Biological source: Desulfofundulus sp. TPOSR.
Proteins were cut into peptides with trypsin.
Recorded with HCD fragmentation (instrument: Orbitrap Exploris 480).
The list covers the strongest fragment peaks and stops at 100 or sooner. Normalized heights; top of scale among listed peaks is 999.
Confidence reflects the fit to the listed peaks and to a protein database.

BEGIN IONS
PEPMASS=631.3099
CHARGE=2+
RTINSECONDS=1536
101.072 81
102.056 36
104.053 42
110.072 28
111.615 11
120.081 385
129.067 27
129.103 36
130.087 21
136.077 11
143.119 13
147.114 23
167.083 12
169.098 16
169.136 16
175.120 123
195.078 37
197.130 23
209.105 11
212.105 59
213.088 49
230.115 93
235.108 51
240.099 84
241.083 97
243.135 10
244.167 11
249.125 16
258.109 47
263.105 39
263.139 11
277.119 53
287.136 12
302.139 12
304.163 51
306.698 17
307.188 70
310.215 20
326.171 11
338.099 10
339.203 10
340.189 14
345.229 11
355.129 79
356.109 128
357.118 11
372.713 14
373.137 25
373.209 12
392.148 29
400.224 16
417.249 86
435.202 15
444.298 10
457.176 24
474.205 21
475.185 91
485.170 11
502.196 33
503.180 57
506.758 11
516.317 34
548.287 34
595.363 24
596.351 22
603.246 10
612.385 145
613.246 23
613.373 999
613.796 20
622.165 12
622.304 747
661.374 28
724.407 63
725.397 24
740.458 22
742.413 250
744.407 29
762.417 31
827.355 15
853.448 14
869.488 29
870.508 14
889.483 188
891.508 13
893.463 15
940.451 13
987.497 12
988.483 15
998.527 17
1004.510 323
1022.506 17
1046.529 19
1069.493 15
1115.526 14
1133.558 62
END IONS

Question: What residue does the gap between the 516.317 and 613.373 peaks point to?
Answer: Gap of 97.056 observed, consistent with residue mass 97.053 for proline (P).

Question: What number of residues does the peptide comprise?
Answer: 10 amino acid residues.

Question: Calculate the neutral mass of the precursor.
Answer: 1260.605 Da, where the mass equals 2 times (m/z − 1.00728).

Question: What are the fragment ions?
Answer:
613.373: y5
622.304: parent-18(2+)
120.081: imm F
1004.510: y8
742.413: y6
889.483: y7
356.109: b3-17
175.120: y1
241.083: b2-17
230.115: a2
417.249: y3
240.099: b2-18
101.072: a1
355.129: b3-18
307.188: y5(2+)
724.407: y6-18
1133.558: y9
503.180: b4-17
277.119: internal FE
235.108: internal DF-28
304.163: y2
258.109: b2
263.105: internal DF
102.056: imm E
516.317: y4
502.196: b4-18
392.148: internal EDF
373.137: b3
595.363: y5-18
197.130: internal PV
310.215: internal PVL
400.224: y3-17
169.136: internal PV-28
249.125: internal FE-28
1069.493: b9-18
827.355: b7-18
940.451: b8-18
287.136: y2-17
326.171: internal EPV
243.135: internal LE

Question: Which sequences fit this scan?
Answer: QEDFEPVLER, 99%

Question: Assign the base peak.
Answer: m/z 613.373 is due to y5, that is, the last 5 residues (PVLER), charge 1+.

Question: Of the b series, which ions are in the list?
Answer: b2 and b3.

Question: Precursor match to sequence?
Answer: Expected m/z 631.3066; deviation +5.2 ppm.